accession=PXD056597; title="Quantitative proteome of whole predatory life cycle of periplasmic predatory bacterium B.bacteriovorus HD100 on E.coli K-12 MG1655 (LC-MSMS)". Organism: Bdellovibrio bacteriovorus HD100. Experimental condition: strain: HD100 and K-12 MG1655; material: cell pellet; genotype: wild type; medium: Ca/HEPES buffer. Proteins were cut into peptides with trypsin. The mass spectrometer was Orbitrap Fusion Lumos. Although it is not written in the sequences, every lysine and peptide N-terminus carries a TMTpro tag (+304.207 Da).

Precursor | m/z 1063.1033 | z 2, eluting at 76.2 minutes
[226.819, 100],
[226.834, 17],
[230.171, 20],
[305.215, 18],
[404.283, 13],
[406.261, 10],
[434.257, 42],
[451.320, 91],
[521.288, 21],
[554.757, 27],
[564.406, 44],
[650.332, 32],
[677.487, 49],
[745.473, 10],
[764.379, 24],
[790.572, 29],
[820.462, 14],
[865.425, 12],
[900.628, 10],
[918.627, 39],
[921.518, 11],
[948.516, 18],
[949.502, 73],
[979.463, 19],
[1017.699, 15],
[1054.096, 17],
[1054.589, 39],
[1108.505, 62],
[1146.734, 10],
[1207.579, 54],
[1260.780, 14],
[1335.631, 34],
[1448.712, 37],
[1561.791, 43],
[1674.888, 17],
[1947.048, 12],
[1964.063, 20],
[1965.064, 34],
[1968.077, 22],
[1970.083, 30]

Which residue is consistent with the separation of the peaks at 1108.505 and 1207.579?
The match is valine (V): gap 99.074, residue mass 99.068.

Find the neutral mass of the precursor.
The expression (m/z − 1.00728) × 2 evaluates to 2124.192 Da.

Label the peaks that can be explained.
451.320 y1 | 1108.505 b7 | 1207.579 b8 | 677.487 y3 | 564.406 y2 | 1561.791 b11 | 434.257 b1 | 918.627 y5 | 1054.589 precursor-NH3^2+ | 1448.712 b10 | 1335.631 b9 | 650.332 b3 | 790.572 y4 | 764.379 b4 | 521.288 b2 | 979.463 b6 | 305.215 tag ion | 1054.096 precursor-H2O^2+ | 1674.888 b12 | 1017.699 y6 | 1260.780 y8 | 865.425 b5 | 1146.734 y7 | 406.261 a1

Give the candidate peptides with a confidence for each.
ESENTNEVQLLLK
Probability correct: 99%
Other possibilities: none

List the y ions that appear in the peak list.
y1, y2, y3, y4, y5, y6, y7 and y8.